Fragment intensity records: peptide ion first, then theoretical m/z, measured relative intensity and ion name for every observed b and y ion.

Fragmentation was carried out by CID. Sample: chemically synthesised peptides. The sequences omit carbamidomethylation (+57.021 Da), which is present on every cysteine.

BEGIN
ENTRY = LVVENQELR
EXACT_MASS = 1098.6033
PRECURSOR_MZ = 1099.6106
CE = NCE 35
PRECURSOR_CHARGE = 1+
m/z	rel. int.	label
312.228	1	b3
417.246	3	y3
441.271	3	b4
545.304	7	y4
555.314	5	b5
659.347	100	y5
683.372	5	b6
788.390	5	y6
812.415	6	b7
887.458	8	y7
925.499	3	b8
986.527	4	y8
END

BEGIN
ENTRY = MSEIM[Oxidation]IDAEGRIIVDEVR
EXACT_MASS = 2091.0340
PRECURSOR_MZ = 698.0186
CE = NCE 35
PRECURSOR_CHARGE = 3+
m/z	rel. int.	label
219.080	2	b2
274.187	10	y2
309.166	2	y5 2+
348.122	12	b3
403.230	11	y3
422.250	5	y7 2+
461.206	10	b4
500.301	7	y8 2+
518.257	11	y4
528.812	20	y9 2+
593.333	13	y10 2+
608.242	13	b5
617.325	36	y5
625.281	19	b11 2+
628.852	21	y11 2+
686.365	61	y12 2+
721.326	8	b6
730.409	14	y6
738.365	14	b13 2+
742.907	67	y13 2+
816.425	100	y14 2+
836.353	11	b7
843.493	9	y7
845.413	6	b15 2+
872.967	69	y15 2+
907.390	7	b8
909.934	16	b16 2+
937.488	63	y16 2+
959.468	4	b17 2+
981.004	79	y17 2+
999.595	3	y8
1036.433	6	b9
1056.616	1	y9
1093.454	1	b10
1185.659	1	y10
1249.555	2	b11
1256.696	1	y11
1362.639	1	b12
1689.819	1	b15
END

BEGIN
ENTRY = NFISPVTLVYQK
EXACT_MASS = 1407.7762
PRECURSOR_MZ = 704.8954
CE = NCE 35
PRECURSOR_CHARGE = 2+
m/z	rel. int.	label
262.119	16	b2
275.171	1	y2
375.203	43	b3
376.221	8	y6 2+
438.235	14	y3
462.235	18	b4
474.282	4	y8 2+
517.798	2	y9 2+
537.303	7	y4
559.287	1	b5
574.340	5	y10 2+
647.874	4	y11 2+
650.387	4	y5
658.356	3	b6
751.435	6	y6
759.404	1	b7
850.503	2	y7
872.488	3	b8
947.556	68	y8
971.556	10	b9
1034.588	100	y9
1134.619	2	b10
1147.672	45	y10
1262.678	2	b11
1294.741	1	y11
END

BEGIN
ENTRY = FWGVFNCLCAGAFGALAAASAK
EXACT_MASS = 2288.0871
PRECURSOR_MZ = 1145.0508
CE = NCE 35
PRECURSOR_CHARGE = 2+
m/z	rel. int.	label
334.155	1	b2
376.219	7	y4
391.176	5	b3
447.256	13	y5
489.274	2	y11 2+
490.245	6	b4
518.293	16	y6
553.304	2	y13 2+
631.377	12	y7
633.319	2	y14 2+
637.313	9	b5
702.414	9	y8
751.356	8	b6
759.436	45	y9
826.898	4	y17 2+
900.432	12	y18 2+
906.504	63	y10
911.387	7	b7
949.966	7	y19 2+
977.541	28	y11
978.477	43	y20 2+
1024.471	18	b8
1034.563	100	y12
1071.517	11	y21 2+
1105.600	63	y13
1184.502	8	b9
1255.539	20	b10
1265.631	92	y14
1312.560	7	b11
1378.715	43	y15
1383.597	18	b12
1530.666	42	b13
1538.745	33	y16
1587.687	5	b14
1652.788	55	y17
1658.724	22	b15
1771.808	26	b16
1799.857	38	y18
1842.845	9	b17
1898.925	2	y19
1913.883	6	b18
1955.947	4	y20
1984.920	8	b19
END

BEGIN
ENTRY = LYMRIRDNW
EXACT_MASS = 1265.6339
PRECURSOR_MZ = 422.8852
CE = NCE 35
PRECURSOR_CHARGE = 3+
m/z	rel. int.	label
205.097	7	y1
277.155	14	b2
282.652	1	b4 2+
319.140	1	y2
339.194	1	b5 2+
408.195	20	b3
417.244	5	b6 2+
430.230	2	y6 2+
434.167	1	y3
474.758	10	b7 2+
495.751	90	y7 2+
531.779	31	b8 2+
564.296	1	b4
577.282	100	y8 2+
590.268	1	y4
703.352	1	y5
END

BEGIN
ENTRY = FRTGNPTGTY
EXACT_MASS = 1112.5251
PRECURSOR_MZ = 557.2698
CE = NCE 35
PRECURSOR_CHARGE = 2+
m/z	rel. int.	label
182.081	15	y1
283.129	20	y2
304.177	11	b2
337.174	1	b6 2+
340.150	10	y3
387.698	4	b7 2+
405.224	2	b3
416.209	5	b8 2+
441.198	3	y4
462.246	4	b4
466.733	100	b9 2+
538.251	65	y5
576.289	77	b5
652.294	2	y6
673.342	5	b6
709.315	1	y7
774.389	43	b7
810.363	12	y8
831.411	36	b8
932.458	27	b9
966.464	1	y9
END